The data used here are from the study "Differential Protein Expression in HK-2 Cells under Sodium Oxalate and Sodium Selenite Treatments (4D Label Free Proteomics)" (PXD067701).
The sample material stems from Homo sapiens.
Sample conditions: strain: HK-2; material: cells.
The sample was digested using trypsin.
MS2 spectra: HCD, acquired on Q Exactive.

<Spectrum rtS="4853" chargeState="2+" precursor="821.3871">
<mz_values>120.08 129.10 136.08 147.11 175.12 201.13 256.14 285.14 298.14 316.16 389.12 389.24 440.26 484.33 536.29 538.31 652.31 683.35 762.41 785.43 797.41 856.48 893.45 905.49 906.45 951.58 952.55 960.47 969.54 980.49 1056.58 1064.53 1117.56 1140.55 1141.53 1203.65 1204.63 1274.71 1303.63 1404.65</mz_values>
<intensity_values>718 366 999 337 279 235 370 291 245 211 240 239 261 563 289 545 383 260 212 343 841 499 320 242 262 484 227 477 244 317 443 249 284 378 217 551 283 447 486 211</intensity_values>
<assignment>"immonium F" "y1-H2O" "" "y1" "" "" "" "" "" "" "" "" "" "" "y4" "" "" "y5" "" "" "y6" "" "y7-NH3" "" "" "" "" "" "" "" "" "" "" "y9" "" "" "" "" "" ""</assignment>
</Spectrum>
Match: ASDDLDDLNFFNQK
Posterior probability: 90%
Close rivals: nothing close
Elemental formula: C71H104N18O27 | Monoisotopic mass: 1640.7318 Da | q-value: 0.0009 | Protein: Eukaryotic translation initiation factor 2 subunit 2 (EIF2S2, P20042) | Specificity: one end was not made by the enzyme | Stretches of unproven order: A1-L5, D6-L8, F11-Q13